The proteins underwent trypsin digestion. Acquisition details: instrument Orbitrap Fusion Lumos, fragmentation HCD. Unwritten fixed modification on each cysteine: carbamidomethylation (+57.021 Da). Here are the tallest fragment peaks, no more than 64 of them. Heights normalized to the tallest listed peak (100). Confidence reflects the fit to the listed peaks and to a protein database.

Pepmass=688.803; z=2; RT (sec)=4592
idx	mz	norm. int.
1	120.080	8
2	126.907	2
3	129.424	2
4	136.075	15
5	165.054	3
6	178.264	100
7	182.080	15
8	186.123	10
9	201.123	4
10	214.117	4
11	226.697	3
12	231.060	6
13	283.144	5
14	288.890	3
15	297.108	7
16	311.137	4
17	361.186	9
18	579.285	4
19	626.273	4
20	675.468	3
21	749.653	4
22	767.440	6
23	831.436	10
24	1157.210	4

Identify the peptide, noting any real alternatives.
NVFFENTIDDY
Certainty: very high

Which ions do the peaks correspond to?
immonium F (120.080), immonium Y (136.075), y1 (182.080), a2 (186.123), b2 (214.117), y2 (297.108), b3 (361.186), y5 (626.273)

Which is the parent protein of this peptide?
Protein SCAI (SCAI, A0A096NJY8, Papio anubis), residues 619 to 629.

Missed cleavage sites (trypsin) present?
None.

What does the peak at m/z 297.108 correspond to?
Identity of m/z 297.108: y2 - the last 2 residues (DY), charge 1+.

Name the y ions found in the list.
y1, y2 and y5.